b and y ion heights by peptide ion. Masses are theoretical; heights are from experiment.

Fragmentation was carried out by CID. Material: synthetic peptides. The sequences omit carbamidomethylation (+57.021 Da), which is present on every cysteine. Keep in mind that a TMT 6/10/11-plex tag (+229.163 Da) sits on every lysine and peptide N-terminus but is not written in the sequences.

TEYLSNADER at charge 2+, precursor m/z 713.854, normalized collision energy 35
304.162 | 61 "y2"
331.218 | 2 "b1"
419.188 | 1 "y3"
460.260 | 11 "b2"
490.226 | 1 "y4"
548.749 | 2 "y9^2"
604.269 | 3 "y5"
623.324 | 10 "b3"
691.301 | 20 "y6"
736.408 | 10 "b4"
804.385 | 3 "y7"
823.440 | 5 "b5"
937.483 | 5 "b6"
967.448 | 10 "y8"
1008.520 | 5 "b7"
1096.491 | 4 "y9"
1123.547 | 100 "b8"
1252.589 | 8 "b9"

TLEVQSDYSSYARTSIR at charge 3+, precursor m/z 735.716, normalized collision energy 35
331.218 | 5 "b1"
375.235 | 2 "y3"
444.302 | 6 "b2"
476.283 | 5 "y4"
477.262 | 3 "y8^2"
520.778 | 3 "y9^2"
573.345 | 26 "b3"
602.309 | 100 "y10^2"
659.823 | 3 "y11^2"
672.413 | 17 "b4"
703.421 | 22 "y6"
767.368 | 3 "y13^2"
800.472 | 10 "b5"
816.902 | 18 "y14^2"
865.433 | 5 "b13^2"
866.484 | 2 "y7"
881.424 | 8 "y15^2"
887.504 | 4 "b6"
915.957 | 5 "b14^2"
937.966 | 13 "y16^2"
953.516 | 1 "y8"
959.473 | 16 "b15^2"
1002.531 | 52 "b7"
1016.015 | 22 "b16^2"
1040.548 | 1 "y9"
1165.594 | 2 "b8"
1203.612 | 3 "y10"

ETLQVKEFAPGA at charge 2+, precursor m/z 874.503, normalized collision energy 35
359.213 | 2 "b1"
460.260 | 1 "b2"
573.345 | 2 "b3"
579.368 | 5 "b6^2"
643.890 | 18 "b7^2"
644.877 | 3 "y10^2"
701.403 | 4 "b4"
717.424 | 41 "b8^2"
752.942 | 100 "b9^2"
800.472 | 3 "b5"
801.469 | 4 "b10^2"
829.980 | 6 "b11^2"
948.535 | 3 "y7"
1047.604 | 2 "y8"
1157.729 | 1 "b6"
1175.662 | 1 "y9"
1389.794 | 1 "y11"
1433.840 | 1 "b8"
1504.878 | 3 "b9"

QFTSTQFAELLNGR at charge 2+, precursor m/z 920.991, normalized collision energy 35
346.183 | 9 "y3"
358.229 | 63 "b1"
459.267 | 15 "y4"
460.253 | 14 "y8^2"
505.297 | 49 "b2"
524.283 | 1 "y9^2"
572.352 | 82 "y5"
606.345 | 44 "b3"
618.323 | 3 "y11^2"
668.846 | 2 "y12^2"
693.377 | 32 "b4"
701.394 | 18 "y6"
742.381 | 21 "y13^2"
772.431 | 41 "y7"
794.425 | 25 "b5"
922.483 | 16 "b6"
1047.558 | 30 "y9"
1069.552 | 54 "b7"
1140.589 | 37 "b8"
1148.606 | 37 "y10"
1235.638 | 69 "y11"
1269.631 | 91 "b9"
1336.686 | 70 "y12"
1382.715 | 30 "b10"
1483.754 | 100 "y13"
1495.799 | 20 "b11"
1609.842 | 7 "b12"
1666.864 | 18 "b13"